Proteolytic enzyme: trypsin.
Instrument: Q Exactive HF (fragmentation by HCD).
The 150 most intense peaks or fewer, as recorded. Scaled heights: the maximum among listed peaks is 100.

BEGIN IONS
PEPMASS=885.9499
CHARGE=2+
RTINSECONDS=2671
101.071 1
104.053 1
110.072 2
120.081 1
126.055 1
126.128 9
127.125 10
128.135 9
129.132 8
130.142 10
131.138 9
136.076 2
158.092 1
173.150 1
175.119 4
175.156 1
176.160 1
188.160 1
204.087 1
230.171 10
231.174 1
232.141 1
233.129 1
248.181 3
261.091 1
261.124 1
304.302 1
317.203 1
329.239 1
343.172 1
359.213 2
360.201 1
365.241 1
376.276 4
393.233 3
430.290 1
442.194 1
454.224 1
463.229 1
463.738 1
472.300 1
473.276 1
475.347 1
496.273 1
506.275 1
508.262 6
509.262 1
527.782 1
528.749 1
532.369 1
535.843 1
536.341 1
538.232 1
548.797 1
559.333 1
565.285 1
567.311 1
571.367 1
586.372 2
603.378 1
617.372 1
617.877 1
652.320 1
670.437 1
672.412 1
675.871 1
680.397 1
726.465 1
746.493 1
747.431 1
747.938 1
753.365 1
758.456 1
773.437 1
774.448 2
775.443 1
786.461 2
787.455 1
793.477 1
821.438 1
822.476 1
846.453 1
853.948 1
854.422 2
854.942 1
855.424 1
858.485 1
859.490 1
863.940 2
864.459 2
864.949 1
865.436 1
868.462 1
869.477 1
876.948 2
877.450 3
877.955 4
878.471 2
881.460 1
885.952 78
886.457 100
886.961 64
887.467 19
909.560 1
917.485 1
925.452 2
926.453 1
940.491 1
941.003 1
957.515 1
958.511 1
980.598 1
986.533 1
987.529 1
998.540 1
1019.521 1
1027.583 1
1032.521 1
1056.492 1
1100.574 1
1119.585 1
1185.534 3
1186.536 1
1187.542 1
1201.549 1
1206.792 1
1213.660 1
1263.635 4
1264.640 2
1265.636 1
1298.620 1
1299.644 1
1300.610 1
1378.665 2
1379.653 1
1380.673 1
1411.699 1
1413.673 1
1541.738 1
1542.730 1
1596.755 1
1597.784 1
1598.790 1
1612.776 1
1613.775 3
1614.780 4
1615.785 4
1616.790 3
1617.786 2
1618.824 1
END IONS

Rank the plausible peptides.
[TMT6plex]-YDGSTTAMEILQGR (99%)

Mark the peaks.
101.071 imm. Q, 104.053 imm. M, 126.128 reporter, 127.125 reporter, 128.135 reporter, 129.132 reporter, 130.142 reporter, 131.138 reporter, 136.076 imm. Y, 158.092 y1-NH3, 175.119 y1, 230.171 cleaved tag, 231.174 cleaved tag M+1, 232.141 y2, 343.172 y3-NH3, 360.201 y3, 365.241 a1, 393.233 b1, 508.262 b2, 509.262 b2 M+1, 565.285 b3, 586.372 y5, 652.320 b4, 753.365 b5, 846.453 y7, 854.422 b6, 855.424 b6 M+1, 876.948 precursor-H2O²⁺, 877.450 precursor-NH3²⁺, 877.955 precursor-NH3²⁺ M+1, 885.952 precursor²⁺, 886.457 precursor²⁺ M+1, 886.961 precursor²⁺ M+2, 887.467 precursor²⁺ M+3, 917.485 y8, 925.452 b7, 926.453 b7 M+1, 1056.492 b8, 1119.585 y10, 1185.534 b9, 1186.536 b9 M+1, 1187.542 b9 M+2, 1263.635 y12, 1264.640 y12 M+1, 1265.636 y12 M+2, 1298.620 b10, 1378.665 y13, 1411.699 b11